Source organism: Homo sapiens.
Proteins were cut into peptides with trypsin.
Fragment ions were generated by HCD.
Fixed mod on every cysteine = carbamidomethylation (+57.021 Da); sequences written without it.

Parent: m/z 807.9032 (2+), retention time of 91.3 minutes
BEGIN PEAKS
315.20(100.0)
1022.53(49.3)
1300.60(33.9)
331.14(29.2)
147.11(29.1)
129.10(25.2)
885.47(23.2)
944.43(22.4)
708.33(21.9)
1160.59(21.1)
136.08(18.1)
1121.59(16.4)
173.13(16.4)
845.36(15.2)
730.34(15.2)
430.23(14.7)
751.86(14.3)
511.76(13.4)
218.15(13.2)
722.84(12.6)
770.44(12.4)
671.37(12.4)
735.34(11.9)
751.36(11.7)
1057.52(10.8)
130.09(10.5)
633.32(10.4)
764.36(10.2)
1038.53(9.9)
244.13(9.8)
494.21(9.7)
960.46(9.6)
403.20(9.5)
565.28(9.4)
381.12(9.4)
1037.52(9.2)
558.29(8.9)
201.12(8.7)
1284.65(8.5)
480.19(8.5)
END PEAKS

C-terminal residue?
It is lysine (K).

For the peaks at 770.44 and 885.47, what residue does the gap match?
Spacing 115.03 -> aspartate (D), residue mass 115.03.

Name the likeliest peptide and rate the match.
IGCYVHDVIQDPAK
Match probability: 0.99
Also possible: none

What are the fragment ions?
129.10 y1-H2O
130.09 y1-NH3
136.08 imm Y
147.11 y1
201.12 y2-NH3
218.15 y2
315.20 y3
331.14 b3
381.12 int. GCY
430.23 y4
480.19 int. GCYV
494.21 b4
511.76 y9²⁺
558.29 y5
671.37 y6
722.84 y12²⁺
730.34 b6
751.36 y13²⁺
751.86 y13²⁺+i
770.44 y7
845.36 b7
885.47 y8
944.43 b8
1022.53 y9
1057.52 b9
1121.59 y10
1284.65 y11
1300.60 b11

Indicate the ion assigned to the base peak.
m/z 315.20 represents y3, namely the last 3 residues (PAK), charge 1+.